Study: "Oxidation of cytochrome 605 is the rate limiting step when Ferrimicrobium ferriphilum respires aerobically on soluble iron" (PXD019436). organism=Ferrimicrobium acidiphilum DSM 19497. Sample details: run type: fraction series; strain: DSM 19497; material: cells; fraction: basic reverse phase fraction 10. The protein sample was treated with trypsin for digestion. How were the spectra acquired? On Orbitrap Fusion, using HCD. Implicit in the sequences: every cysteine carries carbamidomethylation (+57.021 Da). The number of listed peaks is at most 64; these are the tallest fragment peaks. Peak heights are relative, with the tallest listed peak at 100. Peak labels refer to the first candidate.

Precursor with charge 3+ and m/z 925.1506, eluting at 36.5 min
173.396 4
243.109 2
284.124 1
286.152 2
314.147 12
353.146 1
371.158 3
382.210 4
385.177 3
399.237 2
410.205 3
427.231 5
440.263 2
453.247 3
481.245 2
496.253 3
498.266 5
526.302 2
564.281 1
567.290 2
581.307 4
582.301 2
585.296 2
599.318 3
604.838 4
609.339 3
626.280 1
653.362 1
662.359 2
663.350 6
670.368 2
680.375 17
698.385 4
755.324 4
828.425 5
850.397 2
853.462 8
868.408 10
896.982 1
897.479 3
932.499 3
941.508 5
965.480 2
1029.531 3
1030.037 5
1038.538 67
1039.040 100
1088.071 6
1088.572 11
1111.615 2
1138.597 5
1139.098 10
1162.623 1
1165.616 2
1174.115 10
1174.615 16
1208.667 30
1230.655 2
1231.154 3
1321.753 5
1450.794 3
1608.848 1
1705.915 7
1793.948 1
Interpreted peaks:
243.109: b3
284.124: int. PDA
286.152: a4
314.147: b4
371.158: int. PDAS
399.237: a5
410.205: b5-NH3
427.231: b5
440.263: y4
481.245: b6-NH3
498.266: b6
581.307: b7-H2O
599.318: b7
604.838: y12^2
680.375: b8-H2O
698.385: b8
828.425: y8
853.462: y17^2
896.982: y18^2
897.479: y18^2 M+1
932.499: y19^2
941.508: y9
1029.531: y21-H2O^2
1030.037: y21-H2O^2 M+1
1038.538: y21^2
1039.040: y21^2 M+1
1088.071: y22^2
1088.572: y22^2 M+1
1111.615: y11
1138.597: y23^2
1139.098: y23^2 M+1
1174.115: y24^2
1174.615: y24^2 M+1
1208.667: y12
1230.655: y25^2
1231.154: y25^2 M+1
1321.753: y13
1450.794: y14
1705.915: y17
First choice: GANAIATVPDASPSAELPGIISATQ(deam)HGVK
Est. probability: 0.90
Modified residues: deamidation on Q25 | Molecular formula: C120H197N33O42 | Calculated monoisotopic mass: 2772.4294 Da | Cleavages seen: 16 of 28 | Species: Ferrimicrobium acidiphilum | Measured neutral mass: 2772.430 Da | Order taken from the database: G1-N3, P9-D10, P13-A15, G19-I20, S22-Q25, H26-K29